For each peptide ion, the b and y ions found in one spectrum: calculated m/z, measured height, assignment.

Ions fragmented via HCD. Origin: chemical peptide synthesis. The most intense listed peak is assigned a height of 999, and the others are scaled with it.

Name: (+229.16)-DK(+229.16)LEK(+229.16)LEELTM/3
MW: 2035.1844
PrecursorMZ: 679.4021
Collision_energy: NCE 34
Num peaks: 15
150.058 750 y1
251.106 999 y2
345.197 583 b1
351.731 291 b2 2+
408.273 167 b3 2+
472.794 416 b4 2+
651.423 208 b5 2+
707.965 125 b6 2+
772.487 333 b7 2+
837.008 708 b8 2+
846.505 125 y10 2+
893.550 250 b9 2+
944.074 42 b10 2+
944.582 125 b4
1092.617 42 y7

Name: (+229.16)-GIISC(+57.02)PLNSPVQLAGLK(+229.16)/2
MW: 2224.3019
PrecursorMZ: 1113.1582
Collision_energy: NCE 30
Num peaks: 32
287.192 130 b1
376.276 639 y1
400.276 559 b2
489.360 110 y2
513.360 699 b3
546.381 649 y3
600.392 420 b4
617.418 599 y4
730.502 330 y5
733.451 190 y12 2+
760.422 939 b5
813.466 40 y13 2+
857.475 40 b6
858.561 250 y6
957.629 50 y7
970.559 320 b7
1054.682 859 y8
1084.602 569 b8
1141.714 490 y9
1171.634 689 b9
1255.757 370 y10
1367.755 180 b11
1465.894 999 y12
1495.814 230 b12
1608.898 230 b13
1625.925 220 y13
1679.935 250 b14
1712.957 440 y14
1736.957 90 b15
1826.041 160 y15
1850.041 170 b16
1939.125 40 y16

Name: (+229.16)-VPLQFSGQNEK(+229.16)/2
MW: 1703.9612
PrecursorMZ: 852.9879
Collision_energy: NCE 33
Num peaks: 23
329.239 999 b1
376.276 170 y1
426.291 40 b2
505.318 70 y2
539.375 70 b3
583.804 30 y8 2+
619.361 120 y3
640.346 10 y9 2+
667.434 90 b4
688.872 250 y10 2+
747.420 40 y4
804.441 140 y5
814.502 50 b5
891.473 210 y6
901.534 30 b6
958.556 10 b7
1038.542 200 y7
1086.615 10 b8
1166.600 80 y8
1200.657 20 b9
1279.684 30 y9
1329.700 30 b10
1376.737 629 y10

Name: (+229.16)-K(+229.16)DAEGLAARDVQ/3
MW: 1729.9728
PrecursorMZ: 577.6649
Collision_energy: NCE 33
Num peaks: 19
147.076 180 y1
246.145 30 y2
294.218 60 b1 2+
351.731 999 b2 2+
387.250 110 b3 2+
451.771 300 b4 2+
480.282 110 b5 2+
517.273 10 y4
536.824 190 b6 2+
588.310 40 y5
607.861 120 b8 2+
659.347 80 y6
743.425 40 b10 2+
772.431 30 y7
792.959 30 b11 2+
829.453 120 y8
958.495 40 y9
1029.532 190 y10
1144.559 30 y11